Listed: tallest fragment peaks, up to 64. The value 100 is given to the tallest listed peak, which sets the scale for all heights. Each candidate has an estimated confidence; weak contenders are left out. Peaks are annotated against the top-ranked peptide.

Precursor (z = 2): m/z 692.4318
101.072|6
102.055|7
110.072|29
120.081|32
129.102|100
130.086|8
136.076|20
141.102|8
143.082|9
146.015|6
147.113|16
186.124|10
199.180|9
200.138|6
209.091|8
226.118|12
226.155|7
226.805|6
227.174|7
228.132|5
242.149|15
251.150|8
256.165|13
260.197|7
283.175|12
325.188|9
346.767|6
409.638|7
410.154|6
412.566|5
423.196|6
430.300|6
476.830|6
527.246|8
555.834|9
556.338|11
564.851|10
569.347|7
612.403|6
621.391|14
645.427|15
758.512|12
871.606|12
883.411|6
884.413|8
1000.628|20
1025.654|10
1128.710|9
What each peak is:
101.072	imm. Q
102.055	imm. E
129.102	y1-H2O
130.086	y1-NH3
143.082	b2
147.113	y1
256.165	b3
260.197	y2
430.300	y4
556.338	y10-NH3^2+
564.851	y10^2+
621.391	y11^2+
645.427	y6
758.512	y7
871.606	y8
1000.628	y9
1128.710	y10
Sequence: AALQELLSKGLIK [99%]
Chemical formula: C63H114N16O18
Theoretical neutral mass: 1382.8497 Da
Precursor error: -0.5 ppm
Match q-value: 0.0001
Protein match: Small ribosomal subunit protein eS25 (Rps25, P62852)
Organism: Mus musculus
Precursor neutral mass: 1382.849 Da

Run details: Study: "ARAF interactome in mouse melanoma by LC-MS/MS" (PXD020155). The sample was taken from Mus musculus. Recorded for this sample: strain: NRAS-mutated mouse melanoma cells; material: cultured melanoma cells; medium: HAM F-12 with 10% fetal bovine serum; extract: anti-ARAF immunoprecipitation, on-bead tryptic digest. Digestion of the proteins employed trypsin. The fragmentation method was HCD, and the measurements were made on Q Exactive HF-X.